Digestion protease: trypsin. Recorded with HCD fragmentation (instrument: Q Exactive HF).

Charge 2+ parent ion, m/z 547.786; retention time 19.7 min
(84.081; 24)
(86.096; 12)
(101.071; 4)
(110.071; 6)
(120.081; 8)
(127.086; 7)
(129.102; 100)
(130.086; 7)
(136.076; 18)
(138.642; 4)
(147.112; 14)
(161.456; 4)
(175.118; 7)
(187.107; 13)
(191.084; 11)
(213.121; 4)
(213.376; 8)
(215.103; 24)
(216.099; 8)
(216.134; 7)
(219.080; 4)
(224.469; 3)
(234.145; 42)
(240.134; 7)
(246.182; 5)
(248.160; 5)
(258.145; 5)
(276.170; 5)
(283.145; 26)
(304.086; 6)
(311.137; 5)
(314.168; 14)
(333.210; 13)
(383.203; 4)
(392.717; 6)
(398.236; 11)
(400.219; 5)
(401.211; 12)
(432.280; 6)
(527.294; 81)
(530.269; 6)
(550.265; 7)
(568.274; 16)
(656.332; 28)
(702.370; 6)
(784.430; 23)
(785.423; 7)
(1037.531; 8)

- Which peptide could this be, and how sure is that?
  YFKEPSPAR
Certainty: 95%
Alternatives: n/a

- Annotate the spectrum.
  175.118 y1 +R | 527.294 y5 | 656.332 y6 +E | 784.430 y7 +K | 392.717 y7 2+ | 311.137 b2 +YF | 568.274 b4 +KE | 550.265 b4-H2O | 283.145 a2 | 84.081 immonium K-NH3 | 120.081 immonium F | 136.076 immonium Y

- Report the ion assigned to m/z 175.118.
  The signal at m/z 175.118 corresponds to y1, namely the last residue (R), charge 1+.

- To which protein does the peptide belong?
  DNA-binding transcriptional regulator OxyR (CJ263_16960, A0A223VA85, Maribacter cobaltidurans), residues 260 to 268.

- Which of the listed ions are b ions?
  b2 and b4.

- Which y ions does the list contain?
  y1, y5, y6 and y7.